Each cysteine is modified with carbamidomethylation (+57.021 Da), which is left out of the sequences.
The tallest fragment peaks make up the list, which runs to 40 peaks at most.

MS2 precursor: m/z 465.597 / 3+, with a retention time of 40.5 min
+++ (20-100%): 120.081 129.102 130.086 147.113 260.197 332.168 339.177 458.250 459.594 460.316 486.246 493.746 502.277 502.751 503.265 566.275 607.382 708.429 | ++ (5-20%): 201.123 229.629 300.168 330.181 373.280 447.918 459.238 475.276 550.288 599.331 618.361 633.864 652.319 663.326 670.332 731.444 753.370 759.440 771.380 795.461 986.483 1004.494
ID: QARFPSTFSILK (confidence 0.99)
Modifications: none
Molecular formula: C65H103N17O17
Calculated mass: 1393.7718 Da
Share of listed intensity explained: 65%
Backbone bonds with an ion: 8 of 11
Order taken from the database: A2-P5
Peak annotations: 120.081: immonium F | 129.102: y1-H2O | 130.086: y1-NH3 | 147.113: y1 | 201.123: internal-SI | 260.197: y2 | 339.177: b3-NH3 | 373.280: y3 | 459.238: b8-H2O++ | 459.594: parent-H2O+++ | 460.316: y4 | 486.246: b4-NH3 | 502.751: b9-H2O++ | 607.382: y5 | 633.864: y11++ | 670.332: b6-NH3 | 708.429: y6 | 771.380: b7-NH3 | 795.461: y7 | 1004.494: b9-H2O

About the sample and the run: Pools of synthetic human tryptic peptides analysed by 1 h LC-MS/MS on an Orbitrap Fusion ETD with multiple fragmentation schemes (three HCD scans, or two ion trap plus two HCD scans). Conditions of this sample: run type: standard. The technique used to fragment the peptides was HCD. The sample consists of synthetic peptides.